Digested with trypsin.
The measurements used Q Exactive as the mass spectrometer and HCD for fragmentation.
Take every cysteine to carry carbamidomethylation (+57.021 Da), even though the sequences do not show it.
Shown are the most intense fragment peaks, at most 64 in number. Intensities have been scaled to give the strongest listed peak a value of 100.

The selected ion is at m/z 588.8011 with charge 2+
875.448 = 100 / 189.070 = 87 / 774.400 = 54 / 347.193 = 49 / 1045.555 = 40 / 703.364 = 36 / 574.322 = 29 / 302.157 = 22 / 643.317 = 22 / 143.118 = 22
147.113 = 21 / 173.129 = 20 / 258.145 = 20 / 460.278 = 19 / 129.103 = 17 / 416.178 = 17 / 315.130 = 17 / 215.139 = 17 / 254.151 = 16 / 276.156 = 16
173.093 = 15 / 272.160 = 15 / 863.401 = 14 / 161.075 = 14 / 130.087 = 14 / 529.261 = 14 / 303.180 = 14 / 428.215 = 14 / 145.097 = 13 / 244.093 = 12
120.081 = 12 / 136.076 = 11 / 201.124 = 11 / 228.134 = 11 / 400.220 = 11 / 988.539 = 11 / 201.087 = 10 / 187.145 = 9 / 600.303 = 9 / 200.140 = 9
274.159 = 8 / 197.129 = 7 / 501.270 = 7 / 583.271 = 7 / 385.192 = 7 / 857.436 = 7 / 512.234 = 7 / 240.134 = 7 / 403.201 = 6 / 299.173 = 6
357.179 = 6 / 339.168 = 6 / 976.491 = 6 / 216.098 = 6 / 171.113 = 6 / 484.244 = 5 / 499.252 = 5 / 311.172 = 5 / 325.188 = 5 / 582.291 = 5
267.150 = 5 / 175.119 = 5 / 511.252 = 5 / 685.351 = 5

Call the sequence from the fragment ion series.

With a charge of 2+, the precursor at m/z 588.8011 amounts to 1175.588 Da as a neutral molecule.

Reading the y ions from the C-terminus, with water plus a proton (19.018) as the start:
y1 147.113: +128.095 = K
y2 276.156: +129.043 = E
y3 347.193: +71.037 = A
y4 460.278: +113.085 = L/I
y5 574.322: +114.044 = N
y6 703.364: +129.042 = E
y7 774.400: +71.036 = A
y8 875.448: +101.048 = T
y9 988.539: +113.091 = L/I
y10 1045.555: +57.016 = G
Subtracting the last y ion from MH+: 131.04 = M

Start at 1.007 (a proton) and follow the b series from the N-terminus:
b2 189.070: +188.063 = maybe G + M, or S + T; order not shown
b3 302.157: +113.087 = L/I
b4 403.201: +101.044 = T

matched_peptide = MGITAENIAEK; calculated_mass = 1175.586 Da. These steps cannot tell L from I.

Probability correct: 90%
Could also be: MGITAENLAEK (prob. 10%)
Annotated peaks, taking the likeliest candidate:
129.103 → y1-18
130.087 → y1-17
143.118 → internal-GI-28
145.097 → internal-TA-28
147.113 → y1
161.075 → a2
171.113 → internal-GI
173.093 → internal-TA
187.145 → internal-IT-28
189.070 → b2
197.129 → internal-IT-18
200.140 → internal-NI-28
201.087 → internal-AE
215.139 → internal-IT
216.098 → internal-EN-28
228.134 → internal-NI
244.093 → internal-EN
254.151 → internal-GIT-18
258.145 → y2-18
272.160 → internal-GIT
274.159 → a3
276.156 → y2
299.173 → internal-NIA
302.157 → b3
315.130 → internal-AEN
339.168 → internal-ENI-18
347.193 → y3
357.179 → internal-ENI
385.192 → b4-18
403.201 → b4
416.178 → internal-TAEN
428.215 → internal-AENI
460.278 → y4
574.322 → y5
685.351 → y6-18
703.364 → y6
774.400 → y7
857.436 → y8-18
875.448 → y8
988.539 → y9
1045.555 → y10